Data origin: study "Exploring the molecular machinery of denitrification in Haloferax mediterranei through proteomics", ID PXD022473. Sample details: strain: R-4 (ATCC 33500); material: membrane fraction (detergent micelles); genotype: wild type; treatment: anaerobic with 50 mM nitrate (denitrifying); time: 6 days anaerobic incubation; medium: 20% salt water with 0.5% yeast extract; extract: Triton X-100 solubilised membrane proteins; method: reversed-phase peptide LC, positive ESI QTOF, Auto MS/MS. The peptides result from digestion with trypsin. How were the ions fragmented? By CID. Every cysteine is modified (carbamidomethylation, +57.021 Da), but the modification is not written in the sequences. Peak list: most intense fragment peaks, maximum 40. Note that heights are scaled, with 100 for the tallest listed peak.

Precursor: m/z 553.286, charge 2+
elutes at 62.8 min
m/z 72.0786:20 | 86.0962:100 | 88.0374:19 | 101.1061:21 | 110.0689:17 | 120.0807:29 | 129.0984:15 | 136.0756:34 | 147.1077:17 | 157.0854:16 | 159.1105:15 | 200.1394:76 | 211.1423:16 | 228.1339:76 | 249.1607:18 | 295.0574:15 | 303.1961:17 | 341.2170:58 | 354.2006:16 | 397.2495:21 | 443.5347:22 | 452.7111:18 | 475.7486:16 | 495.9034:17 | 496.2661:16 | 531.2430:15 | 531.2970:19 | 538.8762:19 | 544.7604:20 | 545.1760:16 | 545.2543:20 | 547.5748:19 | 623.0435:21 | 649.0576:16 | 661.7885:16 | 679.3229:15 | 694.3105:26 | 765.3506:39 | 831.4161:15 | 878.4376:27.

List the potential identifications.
{"NLLANFEER": "95%"}

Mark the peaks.
694.3105 → y5
765.3506 → y6
878.4376 → y7
496.2661 → y8^2+
228.1339 → b2
341.2170 → b3
200.1394 → a2
86.0962 → Imm-L/I
120.0807 → Imm-F

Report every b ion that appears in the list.
b2 and b3.